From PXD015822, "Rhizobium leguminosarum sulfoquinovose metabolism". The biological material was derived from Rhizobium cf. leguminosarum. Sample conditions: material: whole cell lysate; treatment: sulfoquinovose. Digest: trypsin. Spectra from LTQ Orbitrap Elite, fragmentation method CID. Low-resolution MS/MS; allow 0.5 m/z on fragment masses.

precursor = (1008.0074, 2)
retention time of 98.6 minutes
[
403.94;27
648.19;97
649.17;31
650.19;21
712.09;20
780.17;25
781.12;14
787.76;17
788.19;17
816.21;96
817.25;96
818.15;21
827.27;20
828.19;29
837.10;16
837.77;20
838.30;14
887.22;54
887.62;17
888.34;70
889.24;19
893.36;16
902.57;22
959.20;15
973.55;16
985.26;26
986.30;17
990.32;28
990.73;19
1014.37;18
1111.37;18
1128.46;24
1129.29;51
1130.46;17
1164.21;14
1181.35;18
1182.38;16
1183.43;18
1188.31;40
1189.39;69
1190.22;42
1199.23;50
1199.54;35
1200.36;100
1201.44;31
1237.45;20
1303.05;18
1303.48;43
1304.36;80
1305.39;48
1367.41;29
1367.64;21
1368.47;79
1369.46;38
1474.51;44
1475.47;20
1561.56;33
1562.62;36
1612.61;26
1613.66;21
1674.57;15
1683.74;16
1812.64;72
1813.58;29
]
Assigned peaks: y4 (403.94), y6 (648.19), y6 M+1 (649.17), b7 (712.09), y8 (816.21), b8 (827.27), y16^2 (837.10), y9 (887.22), y10-NH3 or a9 (985.26), b10 (1128.46), b11-H2O (1181.35), b11-H2O M+1 (1182.38), y11 (1188.31), b11 (1199.23), y12 (1303.48), b13 (1367.41)
Candidate peptides:
#1 IVELSGLDWDAPAPFAEGK	good, 90%
Modified residues: none | Precursor neutral mass: 2014.000 Da